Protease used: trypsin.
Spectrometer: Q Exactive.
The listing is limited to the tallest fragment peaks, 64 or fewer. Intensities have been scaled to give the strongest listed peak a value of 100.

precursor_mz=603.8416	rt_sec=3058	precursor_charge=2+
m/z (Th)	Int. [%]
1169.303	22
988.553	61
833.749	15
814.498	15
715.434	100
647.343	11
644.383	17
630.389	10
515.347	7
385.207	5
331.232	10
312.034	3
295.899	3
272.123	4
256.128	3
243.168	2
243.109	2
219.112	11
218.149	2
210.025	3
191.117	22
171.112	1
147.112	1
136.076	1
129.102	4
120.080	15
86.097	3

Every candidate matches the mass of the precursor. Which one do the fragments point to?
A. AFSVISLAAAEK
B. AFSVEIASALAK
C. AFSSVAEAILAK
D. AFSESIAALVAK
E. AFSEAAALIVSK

It's C: AFSSVAEAILAK. Matched b and y ions per candidate: 3 for A, 6 for B, 8 for C, 4 for D and 3 for E.

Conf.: 99%
Identified fragments:
715.434: y7
988.553: y10
191.117: a2
120.080: immonium F
814.498: y8
219.112: b2
331.232: y3
515.347: y5
385.207: int AEAI
129.102: y1-H2O
272.123: int AEA
86.097: immonium L/I
218.149: y2
147.112: y1
171.112: int VA